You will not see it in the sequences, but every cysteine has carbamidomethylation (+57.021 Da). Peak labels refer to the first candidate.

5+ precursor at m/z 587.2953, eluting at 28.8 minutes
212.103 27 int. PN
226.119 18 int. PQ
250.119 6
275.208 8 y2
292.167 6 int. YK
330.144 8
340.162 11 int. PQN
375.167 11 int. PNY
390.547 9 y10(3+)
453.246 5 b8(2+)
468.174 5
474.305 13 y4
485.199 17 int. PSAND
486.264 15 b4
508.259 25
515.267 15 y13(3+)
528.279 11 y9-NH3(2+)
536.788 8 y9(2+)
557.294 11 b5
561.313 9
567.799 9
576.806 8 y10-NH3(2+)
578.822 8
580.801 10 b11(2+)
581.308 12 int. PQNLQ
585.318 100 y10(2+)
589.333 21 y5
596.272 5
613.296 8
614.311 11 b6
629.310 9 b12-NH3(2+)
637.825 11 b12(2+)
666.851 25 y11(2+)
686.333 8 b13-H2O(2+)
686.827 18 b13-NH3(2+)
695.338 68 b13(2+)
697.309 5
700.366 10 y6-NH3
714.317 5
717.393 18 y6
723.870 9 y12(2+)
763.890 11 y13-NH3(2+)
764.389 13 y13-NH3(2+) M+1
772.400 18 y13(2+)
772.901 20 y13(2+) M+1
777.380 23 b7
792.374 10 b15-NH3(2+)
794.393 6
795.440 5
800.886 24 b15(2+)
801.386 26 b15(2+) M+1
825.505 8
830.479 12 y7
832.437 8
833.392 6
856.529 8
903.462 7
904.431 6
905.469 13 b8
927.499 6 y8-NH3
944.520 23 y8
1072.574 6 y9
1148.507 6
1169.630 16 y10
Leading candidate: KLEDAGYKPSANDPNYPQNLQDAQKK (99%)
Elemental formula: C127H198N36O44 | Calculated mass: 2931.4363 Da | Error: +1.3 ppm | Intensity explained: 83% | Precursor neutral mass: 2931.440 Da | Stretches of unproven order: K1-D4, P9-A11, A23-Q24

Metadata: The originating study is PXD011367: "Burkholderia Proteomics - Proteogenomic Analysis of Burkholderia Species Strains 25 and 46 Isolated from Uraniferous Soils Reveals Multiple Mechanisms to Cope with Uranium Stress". Organism(s): Burkholderia sp. H5.7(2011). Experimental condition: strain: SRS-46; genome: SAMN08567954; material: cells; treatment: untreated (no uranium); dose: 0 µM uranium; time: 1 day; medium: 4 M medium with 0.04% yeast extract. Proteolysis: trypsin. Data were collected on Q Exactive.